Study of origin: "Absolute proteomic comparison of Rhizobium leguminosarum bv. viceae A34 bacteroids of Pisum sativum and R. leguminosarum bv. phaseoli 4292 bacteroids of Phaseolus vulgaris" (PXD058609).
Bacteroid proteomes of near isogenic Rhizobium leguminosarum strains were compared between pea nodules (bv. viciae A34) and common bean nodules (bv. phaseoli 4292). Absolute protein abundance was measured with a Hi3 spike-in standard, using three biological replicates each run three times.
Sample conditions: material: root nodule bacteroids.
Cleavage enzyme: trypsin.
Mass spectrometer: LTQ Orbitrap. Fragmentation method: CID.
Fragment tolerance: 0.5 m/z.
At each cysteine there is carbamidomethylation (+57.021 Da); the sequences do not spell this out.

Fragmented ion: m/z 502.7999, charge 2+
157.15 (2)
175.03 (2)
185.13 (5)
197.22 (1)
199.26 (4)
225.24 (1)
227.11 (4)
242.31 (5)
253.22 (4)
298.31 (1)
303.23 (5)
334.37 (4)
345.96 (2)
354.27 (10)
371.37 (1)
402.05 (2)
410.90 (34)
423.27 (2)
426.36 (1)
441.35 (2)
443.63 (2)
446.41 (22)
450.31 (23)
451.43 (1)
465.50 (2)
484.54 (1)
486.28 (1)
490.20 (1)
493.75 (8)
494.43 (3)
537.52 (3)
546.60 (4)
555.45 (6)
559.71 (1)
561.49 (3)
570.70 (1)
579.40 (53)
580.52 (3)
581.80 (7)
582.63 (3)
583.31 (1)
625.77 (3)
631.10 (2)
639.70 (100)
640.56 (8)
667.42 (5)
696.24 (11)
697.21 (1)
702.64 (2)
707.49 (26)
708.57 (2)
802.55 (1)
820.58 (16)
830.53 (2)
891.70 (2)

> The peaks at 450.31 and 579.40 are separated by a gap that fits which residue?
The spacing comes out at 129.09. That corresponds to glutamate (E), residue mass 129.04.

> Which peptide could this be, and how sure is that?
{"IALKEFGAR": 0.99}

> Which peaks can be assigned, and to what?
185.13 is b2; 303.23 is y3; 354.27 is y6^2; 410.90 is y7^2; 446.41 is y8^2; 450.31 is y4; 451.43 is y4 13C; 493.75 is p-18^2; 537.52 is b5-18; 555.45 is b5; 561.49 is y5-18; 579.40 is y5; 580.52 is y5 13C; 707.49 is y6; 708.57 is y6 13C; 820.58 is y7

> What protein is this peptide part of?
30S ribosomal protein S1 (rpsA, A0A7G6RH38, Rhizobium leguminosarum), residues 54 to 62.

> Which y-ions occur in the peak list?
y3, y4, y5, y6, y7 and y8.